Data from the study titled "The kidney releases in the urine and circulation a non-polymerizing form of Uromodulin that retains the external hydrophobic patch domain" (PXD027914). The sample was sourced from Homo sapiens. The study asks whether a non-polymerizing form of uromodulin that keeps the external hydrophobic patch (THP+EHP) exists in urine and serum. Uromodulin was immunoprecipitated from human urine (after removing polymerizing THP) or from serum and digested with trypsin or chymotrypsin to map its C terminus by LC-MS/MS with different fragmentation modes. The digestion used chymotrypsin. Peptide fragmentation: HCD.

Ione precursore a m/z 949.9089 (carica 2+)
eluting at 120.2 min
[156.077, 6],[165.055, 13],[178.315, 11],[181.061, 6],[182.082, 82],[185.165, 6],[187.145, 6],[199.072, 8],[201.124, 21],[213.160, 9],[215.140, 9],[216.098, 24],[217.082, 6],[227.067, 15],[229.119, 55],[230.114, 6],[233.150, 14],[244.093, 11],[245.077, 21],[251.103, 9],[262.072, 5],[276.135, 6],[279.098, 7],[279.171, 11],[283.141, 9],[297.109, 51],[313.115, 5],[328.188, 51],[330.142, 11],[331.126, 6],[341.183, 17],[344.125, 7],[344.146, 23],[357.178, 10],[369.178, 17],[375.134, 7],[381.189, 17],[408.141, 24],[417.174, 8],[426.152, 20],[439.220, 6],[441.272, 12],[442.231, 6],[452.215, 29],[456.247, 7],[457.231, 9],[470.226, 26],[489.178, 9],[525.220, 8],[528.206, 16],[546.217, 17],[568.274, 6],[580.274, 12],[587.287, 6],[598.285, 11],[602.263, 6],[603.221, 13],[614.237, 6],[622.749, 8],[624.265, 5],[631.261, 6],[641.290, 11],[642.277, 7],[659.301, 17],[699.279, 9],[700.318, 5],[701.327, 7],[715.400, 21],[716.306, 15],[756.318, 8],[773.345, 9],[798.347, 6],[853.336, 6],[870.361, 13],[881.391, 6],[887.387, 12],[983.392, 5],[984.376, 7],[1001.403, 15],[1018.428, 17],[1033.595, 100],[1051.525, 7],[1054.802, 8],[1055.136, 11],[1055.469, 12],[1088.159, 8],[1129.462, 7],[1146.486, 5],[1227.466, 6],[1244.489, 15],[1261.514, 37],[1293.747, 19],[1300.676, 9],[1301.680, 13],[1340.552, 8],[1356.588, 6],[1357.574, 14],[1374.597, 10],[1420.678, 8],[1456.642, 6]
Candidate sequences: {"SQNSELNNMQDLVEDY": "95%"}
Modifications: none
Molecular formula: C77H119N21O33S
Theoretical neutral mass: 1897.8000 Da
Mass error: +1.7 ppm
Intensity explained: 45%
Bond coverage: 14 of 15
Protein's organism: Homo sapiens
Termini: one end was not made by the enzyme
Stretches of unproven order: S1-Q2
Assigned peaks:
182.082 → y1
297.109 → y2
426.152 → y3
525.220 → y4
881.391 → y7
216.098 → b2
330.142 → b3
417.174 → b4
546.217 → b5
659.301 → b6
773.345 → b7
887.387 → b8
1018.428 → b9
1146.486 → b10
1261.514 → b11
1374.597 → b12
279.098 → y2-H2O
408.141 → y3-H2O
199.072 → b2-NH3
313.115 → b3-NH3
528.206 → b5-H2O
641.290 → b6-H2O
642.277 → b6-NH3
756.318 → b7-NH3
870.361 → b8-NH3
1001.403 → b9-NH3
1129.462 → b10-NH3
1244.489 → b11-NH3
1356.588 → b12-H2O
1357.574 → b12-NH3
1456.642 → b13-NH3
328.188 → int. DLV
331.126 → int. NSE
344.146 → int. VED
357.178 → int. ELN
375.134 → int. MQD
456.247 → int. QDLV
457.231 → int. DLVE
489.178 → int. NMQD